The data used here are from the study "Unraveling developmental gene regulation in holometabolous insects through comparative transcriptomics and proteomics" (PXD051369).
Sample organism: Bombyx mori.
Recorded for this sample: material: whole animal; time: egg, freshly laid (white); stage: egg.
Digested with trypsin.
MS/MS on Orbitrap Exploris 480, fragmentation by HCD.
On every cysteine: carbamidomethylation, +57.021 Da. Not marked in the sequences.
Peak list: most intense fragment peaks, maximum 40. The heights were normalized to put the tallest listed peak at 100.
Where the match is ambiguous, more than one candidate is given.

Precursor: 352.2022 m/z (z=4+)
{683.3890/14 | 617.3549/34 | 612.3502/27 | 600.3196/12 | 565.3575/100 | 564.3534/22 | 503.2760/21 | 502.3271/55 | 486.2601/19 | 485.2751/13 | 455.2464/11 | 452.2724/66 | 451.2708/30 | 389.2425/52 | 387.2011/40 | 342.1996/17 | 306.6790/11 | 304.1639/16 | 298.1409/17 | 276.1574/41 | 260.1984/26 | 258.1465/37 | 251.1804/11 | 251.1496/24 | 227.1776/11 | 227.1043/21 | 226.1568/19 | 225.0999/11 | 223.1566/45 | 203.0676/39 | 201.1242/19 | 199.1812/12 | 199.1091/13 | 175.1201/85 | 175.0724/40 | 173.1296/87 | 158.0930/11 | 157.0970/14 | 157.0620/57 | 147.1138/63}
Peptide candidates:
1. LKPSAPEAPKPDR - very high, 99%
Modified residues: none | Calculated monoisotopic mass: 1404.7725 Da | Mass error: +5.1 ppm | Cleavages seen: 5 of 12 | Measured neutral mass: 1404.780 Da | Residues the ladder does not order: L1-A5, P6-E7, P9-K10, P11-D12
Assignments: 158.0930 is y1-NH3 | 175.1201 is y1 | 298.1409 is internal APE | 306.6790 is y5^2 | 342.1996 is y6^2 | 387.2011 is y3 | 455.2464 is y8^2 | 612.3502 is y5 | 683.3890 is y6